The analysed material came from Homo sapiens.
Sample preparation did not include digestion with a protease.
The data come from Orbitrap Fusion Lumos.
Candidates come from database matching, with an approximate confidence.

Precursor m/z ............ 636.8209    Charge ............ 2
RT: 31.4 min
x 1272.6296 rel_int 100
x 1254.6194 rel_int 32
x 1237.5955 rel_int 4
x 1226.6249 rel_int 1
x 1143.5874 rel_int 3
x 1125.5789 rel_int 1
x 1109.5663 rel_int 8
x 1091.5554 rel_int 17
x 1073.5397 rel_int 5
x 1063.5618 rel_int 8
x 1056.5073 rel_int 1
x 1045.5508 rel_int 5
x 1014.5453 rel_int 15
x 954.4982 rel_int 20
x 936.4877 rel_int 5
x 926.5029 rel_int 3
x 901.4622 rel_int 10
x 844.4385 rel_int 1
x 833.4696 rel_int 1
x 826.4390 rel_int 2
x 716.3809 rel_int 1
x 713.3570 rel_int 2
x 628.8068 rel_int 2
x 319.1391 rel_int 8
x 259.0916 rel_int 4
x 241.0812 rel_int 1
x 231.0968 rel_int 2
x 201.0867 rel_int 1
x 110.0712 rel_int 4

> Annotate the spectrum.
110.07 is H immonium; 231.10 is a2; 241.08 is b2-H2O; 259.09 is b2; 319.14 is y2; 713.36 is b6; 716.38 is y5; 826.44 is b7; 844.44 is y6; 901.46 is y7; 926.50 is a8; 936.49 is b8-H2O; 954.50 is b8; 1014.55 is y8; 1063.56 is a9; 1073.54 is b9-H2O; 1091.56 is b9; 1125.58 is y9-H2O; 1143.59 is y9; 1272.63 is prec

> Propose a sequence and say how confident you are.
EELGQRLQHY (confidence 99%)

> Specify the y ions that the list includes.
y2, y5, y6, y7, y8 and y9.

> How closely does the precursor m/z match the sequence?
Calculated m/z: 636.8202; error: +1.1 ppm.

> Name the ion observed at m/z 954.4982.
m/z 954.4982 corresponds to b8, i.e. the first 8 residues (EELGQRLQ), charge 1+.